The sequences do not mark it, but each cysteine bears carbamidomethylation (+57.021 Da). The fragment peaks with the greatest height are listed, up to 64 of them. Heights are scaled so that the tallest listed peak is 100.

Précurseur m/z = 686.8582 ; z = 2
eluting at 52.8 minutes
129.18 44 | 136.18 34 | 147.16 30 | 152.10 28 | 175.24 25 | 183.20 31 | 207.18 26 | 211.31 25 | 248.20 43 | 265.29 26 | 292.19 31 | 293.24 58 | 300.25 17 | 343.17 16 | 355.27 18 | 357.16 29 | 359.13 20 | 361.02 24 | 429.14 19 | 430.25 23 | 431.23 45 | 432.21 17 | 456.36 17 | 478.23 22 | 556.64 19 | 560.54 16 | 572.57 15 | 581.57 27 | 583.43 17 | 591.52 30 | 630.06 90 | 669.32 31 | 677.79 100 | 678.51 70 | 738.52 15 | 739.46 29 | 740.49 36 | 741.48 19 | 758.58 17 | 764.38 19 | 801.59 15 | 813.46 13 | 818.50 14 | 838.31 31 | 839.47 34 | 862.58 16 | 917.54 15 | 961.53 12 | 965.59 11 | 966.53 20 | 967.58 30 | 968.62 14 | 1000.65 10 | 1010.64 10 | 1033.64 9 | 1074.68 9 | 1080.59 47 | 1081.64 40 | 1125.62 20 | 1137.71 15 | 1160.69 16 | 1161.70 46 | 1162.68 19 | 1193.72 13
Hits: {"[Acetyl]-HLYVQVIDDTK": "75%"}
Measured neutral mass: 1371.702 Da
Fragment annotation:
129.18  y1-18
136.18  imm Y
147.16  y1
152.10  a1
248.20  y2
265.29  a2
293.24  b2
456.36  b3
478.23  y4
677.79  p-18^2+
764.38  b6-18
818.50  y7
917.54  y8
1010.64  b8
1080.59  y9
1081.64  y9 M+1
1125.62  b9
1193.72  y10

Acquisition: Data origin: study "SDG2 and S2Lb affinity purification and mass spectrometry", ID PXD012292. The sample was prepared from Arabidopsis thaliana. Sample conditions: material: seedlings; time: 10 days old. Digestion enzyme: trypsin. Instrument | Orbitrap Fusion. Low-resolution MS/MS; allow 0.5 m/z on fragment masses.